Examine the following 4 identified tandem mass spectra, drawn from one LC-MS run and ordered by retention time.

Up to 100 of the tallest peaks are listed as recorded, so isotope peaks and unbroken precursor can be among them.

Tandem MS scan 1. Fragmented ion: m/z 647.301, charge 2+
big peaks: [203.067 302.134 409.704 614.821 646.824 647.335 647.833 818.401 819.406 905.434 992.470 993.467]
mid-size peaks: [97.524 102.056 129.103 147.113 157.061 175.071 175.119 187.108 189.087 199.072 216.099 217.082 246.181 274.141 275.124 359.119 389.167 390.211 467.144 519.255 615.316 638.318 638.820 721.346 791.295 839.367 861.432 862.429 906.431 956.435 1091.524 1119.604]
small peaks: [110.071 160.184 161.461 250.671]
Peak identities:
y_1 +R: 175.119
y_7: 721.346
y_8 +P: 818.401
y_8²⁺: 409.704
y_9 +S: 905.434
y_10 +S: 992.470
y_11 +V: 1091.524
b_2 +SD: 203.067
b_3 +V: 302.134
b_4 +S: 389.167
a_2: 175.071
a_3: 274.141
int VS: 187.108
immonium E: 102.056
y_8+i: 819.406
y_9+i: 906.431
y_10+i: 993.467
Putative IDs:
* SDVSSPSSATAER (99%)
Modifications: none
Formula: C50H84N16O24
Bonds covered: 6 of 12
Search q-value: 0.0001

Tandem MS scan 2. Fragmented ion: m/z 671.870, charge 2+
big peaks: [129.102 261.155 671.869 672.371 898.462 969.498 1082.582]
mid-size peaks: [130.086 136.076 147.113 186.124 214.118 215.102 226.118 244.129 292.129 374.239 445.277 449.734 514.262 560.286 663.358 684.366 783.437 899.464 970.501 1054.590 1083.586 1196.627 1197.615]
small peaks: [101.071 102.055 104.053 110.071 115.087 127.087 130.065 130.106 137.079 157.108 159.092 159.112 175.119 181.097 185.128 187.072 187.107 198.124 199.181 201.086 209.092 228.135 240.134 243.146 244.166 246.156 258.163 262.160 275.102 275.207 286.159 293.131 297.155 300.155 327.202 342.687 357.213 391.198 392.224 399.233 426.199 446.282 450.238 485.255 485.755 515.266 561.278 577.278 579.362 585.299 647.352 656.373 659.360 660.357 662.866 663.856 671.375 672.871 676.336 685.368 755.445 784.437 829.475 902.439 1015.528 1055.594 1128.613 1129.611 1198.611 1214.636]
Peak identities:
y_1 +K: 147.113
y_2 +N: 261.155
y_3 +L: 374.239
y_4 +A: 445.277
y_8: 829.475
b_3 +RIE: 399.233
b_4 +D: 514.262
b_5 +A: 585.299
b_6 +V: 684.366
b_6²⁺: 342.687
b_7 +V: 783.437
b_7²⁺: 392.224
b_8 +D: 898.462
b_8²⁺: 449.734
b_9 +A: 969.498
b_9²⁺: 485.255
b_10 +L: 1082.582
b_11 +N: 1196.627
y_1-H2O: 129.102
y_1-NH3: 130.086
y_2-H2O: 243.146
y_2-NH3: 244.129
y_3-NH3: 357.213
a_6: 656.373
a_7: 755.445
a_10: 1054.590
p-H2O²⁺: 662.866
p-NH3²⁺: 663.358
p²⁺: 671.869
int AL: 185.128
int DA: 187.072
int VD-CO: 187.107
int VD: 215.102
int LN: 228.135
int DAL: 300.155
immonium E: 102.055
y_1-H2O+i: 130.106
y_2+i: 262.160
y_4+i: 446.282
b_8²⁺+i: 450.238
b_9²⁺+i: 485.755
b_4+i: 515.266
p-NH3²⁺+i: 663.856
p²⁺+i: 672.371
p²⁺+2i: 672.871
b_6+i: 685.368
b_7+i: 784.437
b_8+i: 899.464
b_9+i: 970.501
a_10+i: 1055.594
b_10+i: 1083.586
Putative IDs:
* RIEDAVVDALNK (99%)
Modifications: none
Formula: C57H99N17O20
Bonds covered: 9 of 11
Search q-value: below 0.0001

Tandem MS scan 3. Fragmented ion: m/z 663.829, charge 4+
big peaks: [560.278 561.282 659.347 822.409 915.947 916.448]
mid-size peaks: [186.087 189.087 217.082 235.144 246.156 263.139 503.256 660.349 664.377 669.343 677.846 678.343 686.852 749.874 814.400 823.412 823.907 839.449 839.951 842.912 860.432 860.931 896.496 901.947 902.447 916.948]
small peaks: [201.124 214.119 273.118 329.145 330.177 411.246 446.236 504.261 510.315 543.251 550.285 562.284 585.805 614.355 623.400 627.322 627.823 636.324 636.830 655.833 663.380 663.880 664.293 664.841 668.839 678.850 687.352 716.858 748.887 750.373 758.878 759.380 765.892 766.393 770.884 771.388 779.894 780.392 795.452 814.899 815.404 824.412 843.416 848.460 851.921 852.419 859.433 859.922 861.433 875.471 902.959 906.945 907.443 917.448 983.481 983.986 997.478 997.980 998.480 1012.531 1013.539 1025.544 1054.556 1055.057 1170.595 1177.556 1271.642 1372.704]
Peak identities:
y_3 +VHR: 411.246
y_4 +V: 510.315
y_5 +I: 623.400
y_7 +GD: 795.452
y_8 +T: 896.496
y_9 +E: 1025.544
y_15²⁺: 848.460
y_19²⁺: 1054.556
b_2 +SE: 217.082
b_15²⁺: 814.400
y_12-NH3²⁺: 668.839
y_15-H2O²⁺: 839.449
a_2: 189.087
y_12-NH3²⁺+i: 669.343
b_15²⁺+i: 814.899
b_15²⁺+2i: 815.404
y_15-H2O²⁺+i: 839.951
y_19²⁺+i: 1055.057
Putative IDs:
* SEVNDPDTVVDKTNIETGDIVVHR (90%)
Modifications: none
Formula: C111H182N32O43
Bonds covered: 9 of 23
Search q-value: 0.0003

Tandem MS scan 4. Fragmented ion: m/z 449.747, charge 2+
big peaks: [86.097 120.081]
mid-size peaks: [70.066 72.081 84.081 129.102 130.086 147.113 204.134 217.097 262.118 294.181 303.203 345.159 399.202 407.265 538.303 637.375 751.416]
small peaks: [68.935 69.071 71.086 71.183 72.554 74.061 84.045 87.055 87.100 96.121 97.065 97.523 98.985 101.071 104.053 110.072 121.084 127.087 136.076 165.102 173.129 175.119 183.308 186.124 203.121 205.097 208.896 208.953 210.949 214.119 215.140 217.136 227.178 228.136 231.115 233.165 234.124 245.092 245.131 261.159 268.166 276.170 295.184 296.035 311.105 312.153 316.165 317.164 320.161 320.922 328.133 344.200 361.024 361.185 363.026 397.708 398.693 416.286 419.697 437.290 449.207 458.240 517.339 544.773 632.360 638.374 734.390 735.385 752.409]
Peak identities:
y_1 +K: 147.113
y_2 +F: 294.181
y_3 +L: 407.265
y_4 +M: 538.303
y_5 +V: 637.375
y_6 +N: 751.416
b_2 +FN: 262.118
b_3 +V: 361.185
y_1-H2O: 129.102
y_1-NH3: 130.086
y_2-H2O: 276.170
y_6-NH3: 734.390
b_2-NH3: 245.092
a_2: 234.124
int NV-CO: 186.124
int VM-CO: 203.121
int NV: 214.119
int ML-CO: 217.136
int VM: 231.115
int LF-CO: 233.165
int ML: 245.131
int LF: 261.159
int VML: 344.200
int NVM: 345.159
int NVML: 458.240
immonium V: 72.081
immonium K-NH3: 84.081
immonium L/I: 86.097
immonium N: 87.055
immonium M: 104.053
immonium F: 120.081
immonium L/I+i: 87.100
immonium F+i: 121.084
y_2+i: 295.184
y_5+i: 638.374
Putative IDs:
* FNVMLFK (99%)
Modifications: none
Formula: C44H67N9O9S
Bonds covered: 6 of 6
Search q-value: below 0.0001

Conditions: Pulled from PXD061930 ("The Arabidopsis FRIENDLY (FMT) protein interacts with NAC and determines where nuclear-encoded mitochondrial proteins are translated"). In terms of species, the sample is from Arabidopsis thaliana. Protein digestion was performed with trypsin. The peptides were measured on Q Exactive Plus.